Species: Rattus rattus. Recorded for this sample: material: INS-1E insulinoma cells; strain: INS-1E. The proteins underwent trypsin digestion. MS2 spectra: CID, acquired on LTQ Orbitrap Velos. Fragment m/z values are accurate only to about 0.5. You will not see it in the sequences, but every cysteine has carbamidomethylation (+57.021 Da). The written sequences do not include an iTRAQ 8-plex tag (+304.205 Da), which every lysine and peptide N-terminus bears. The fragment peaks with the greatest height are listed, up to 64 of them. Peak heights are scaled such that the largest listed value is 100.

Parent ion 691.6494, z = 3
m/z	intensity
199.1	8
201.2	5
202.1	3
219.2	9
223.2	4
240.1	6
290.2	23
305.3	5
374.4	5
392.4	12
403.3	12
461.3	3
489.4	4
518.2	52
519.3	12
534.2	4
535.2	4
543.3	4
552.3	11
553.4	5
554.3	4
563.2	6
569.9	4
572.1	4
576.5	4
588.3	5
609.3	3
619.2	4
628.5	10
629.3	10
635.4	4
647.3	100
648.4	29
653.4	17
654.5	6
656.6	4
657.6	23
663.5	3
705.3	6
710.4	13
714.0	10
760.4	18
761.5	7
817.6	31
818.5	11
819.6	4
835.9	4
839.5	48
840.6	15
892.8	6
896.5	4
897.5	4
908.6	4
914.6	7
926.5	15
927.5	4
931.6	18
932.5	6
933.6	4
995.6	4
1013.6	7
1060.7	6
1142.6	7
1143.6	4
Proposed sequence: SCTGESSENGLEDIDR [confident]
Chemical formula: C74[13C]7H133N24[15N]O36S
Monoisotopic mass: 2071.9271 Da
Precursor error: -0.3 ppm
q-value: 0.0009
Residues whose order the peaks leave open: D15-R16
Fragment ions:
| m/z | ion |
|---|---|
| 647.3 | y5 |
| 518.2 | y4 |
| 839.5 | b5 |
| 817.6 | y7 |
| 648.4 | y5 isotope |
| 290.2 | y2 |
| 657.6 | b10^2+ |
| 931.6 | y8 |
| 760.4 | y6 |
| 653.4 | b3 |
| 926.5 | b6 |
| 840.6 | b5 isotope |
| 710.4 | b4 |
| 403.3 | y3 |
| 392.4 | b1 |
| 519.3 | y4 isotope |
| 818.5 | y7 isotope |
| 552.3 | b2 |
| 714.0 | b11^2+ |
| 1013.6 | b7 |
| 1142.6 | b8 |
| 1060.7 | y9 |
| 932.5 | y8 isotope |
| 654.5 | b3 isotope |
| 553.4 | b2 isotope |
| 835.9 | b13^2+ |
| 1143.6 | b8 isotope |
| 927.5 | b6 isotope |
| 635.4 | b3-H2O |